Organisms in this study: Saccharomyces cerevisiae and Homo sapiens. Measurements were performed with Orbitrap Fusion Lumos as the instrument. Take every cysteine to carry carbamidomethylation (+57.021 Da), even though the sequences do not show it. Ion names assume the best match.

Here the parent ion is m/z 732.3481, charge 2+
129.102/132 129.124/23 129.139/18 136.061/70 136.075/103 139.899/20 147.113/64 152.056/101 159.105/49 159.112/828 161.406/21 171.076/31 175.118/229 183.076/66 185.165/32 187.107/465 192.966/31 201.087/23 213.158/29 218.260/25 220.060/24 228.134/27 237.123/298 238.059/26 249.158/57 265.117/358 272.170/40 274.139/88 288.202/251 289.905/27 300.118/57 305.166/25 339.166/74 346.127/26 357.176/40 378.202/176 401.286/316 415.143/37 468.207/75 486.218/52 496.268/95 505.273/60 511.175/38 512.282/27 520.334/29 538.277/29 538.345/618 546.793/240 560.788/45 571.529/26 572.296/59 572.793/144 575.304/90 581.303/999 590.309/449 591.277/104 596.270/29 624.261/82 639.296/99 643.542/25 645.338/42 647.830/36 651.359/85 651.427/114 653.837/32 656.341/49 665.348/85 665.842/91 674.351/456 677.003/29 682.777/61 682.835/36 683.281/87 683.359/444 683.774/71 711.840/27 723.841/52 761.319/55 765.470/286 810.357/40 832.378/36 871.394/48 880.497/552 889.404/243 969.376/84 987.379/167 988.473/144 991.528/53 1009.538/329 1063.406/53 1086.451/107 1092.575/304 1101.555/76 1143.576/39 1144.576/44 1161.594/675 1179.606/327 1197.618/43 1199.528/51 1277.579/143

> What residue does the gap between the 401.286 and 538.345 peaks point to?
The separation is 137.059, consistent with histidine (H) at residue mass 137.059.

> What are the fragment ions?
y1 +R	175.118
y2 +L	288.202
y3 +L	401.286
y4 +H	538.345
y5 +I	651.427
y6 +N	765.470
y7 +D	880.497
y8 +E	1009.538
y8(2+)	505.273
y10 +ST(ph)	1277.579
y10(2+)	639.296
b2 +SV	187.107
b3 +S	274.139
b9	1063.406
y4-H2O	520.334
y8-H2O	991.528
y8-H2O(2+)	496.268
y9-H3PO4	1092.575
y9-H3PO4(2+)	546.793
y10-H3PO4	1179.606
y10-H3PO4(2+)	590.309
b4-H3PO4	357.176
b5-H3PO4	486.218
a2	159.112
p-H3PO4(2+)	683.359
NI internal	228.134

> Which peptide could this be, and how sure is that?
1. SVST(ph)EDNIHLLR (0.99)

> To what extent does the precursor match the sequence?
The m/z calculates to 732.3481, so the error is -0.1 ppm.

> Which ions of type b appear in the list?
b2, b3 and b9.